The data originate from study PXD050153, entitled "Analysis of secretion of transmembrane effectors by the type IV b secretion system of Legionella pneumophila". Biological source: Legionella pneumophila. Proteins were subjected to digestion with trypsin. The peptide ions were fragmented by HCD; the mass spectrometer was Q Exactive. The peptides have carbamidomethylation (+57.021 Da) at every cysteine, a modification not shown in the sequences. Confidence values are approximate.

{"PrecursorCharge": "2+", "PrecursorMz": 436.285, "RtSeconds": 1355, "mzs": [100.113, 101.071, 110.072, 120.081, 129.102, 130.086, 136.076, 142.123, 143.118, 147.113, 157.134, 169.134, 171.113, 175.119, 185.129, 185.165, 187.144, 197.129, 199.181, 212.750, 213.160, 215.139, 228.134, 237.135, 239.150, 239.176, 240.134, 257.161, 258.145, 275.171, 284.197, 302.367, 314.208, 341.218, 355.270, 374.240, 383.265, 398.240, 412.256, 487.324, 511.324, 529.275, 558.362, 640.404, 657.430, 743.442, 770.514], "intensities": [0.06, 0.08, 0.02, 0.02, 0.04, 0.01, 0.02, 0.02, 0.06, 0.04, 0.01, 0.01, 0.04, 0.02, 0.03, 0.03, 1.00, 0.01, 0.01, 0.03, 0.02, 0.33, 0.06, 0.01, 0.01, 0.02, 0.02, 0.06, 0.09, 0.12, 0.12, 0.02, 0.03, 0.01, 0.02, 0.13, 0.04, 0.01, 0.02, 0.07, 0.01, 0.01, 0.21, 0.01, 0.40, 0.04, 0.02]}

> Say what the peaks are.
- 147.113: y1
- 275.171: y2
- 374.240: y3
- 487.324: y4
- 558.362: y5
- 657.430: y6
- 770.514: y7
- 215.139: b2
- 314.208: b3
- 129.102: y1-H2O
- 130.086: y1-NH3
- 257.161: y2-H2O
- 258.145: y2-NH3
- 640.404: y6-NH3
- 197.129: b2-H2O
- 187.144: a2
- 143.118: int VA-CO
- 157.134: int AI-CO
- 171.113: int VA
- 185.129: int AI
- 185.165: int LV-CO
- 213.160: int LV
- 228.134: int VQ
- 284.197: int LVA
- 341.218: int IVQ
- 383.265: int VAIV
- 412.256: int AIVQ
- 101.071: immonium Q

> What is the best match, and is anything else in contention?
TLVAIVQK (99%)

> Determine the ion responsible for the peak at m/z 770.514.
The annotation at m/z 770.514 is y7, which stands for the last 7 residues (LVAIVQK), charge 1+.

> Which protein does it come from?
NADH-quinone oxidoreductase (JBJ86_04390, A0AAN5PEI8), residues 493 to 500; it is shared, with other genes numbering 3.

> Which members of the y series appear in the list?
y1, y2, y3, y4, y5, y6 and y7.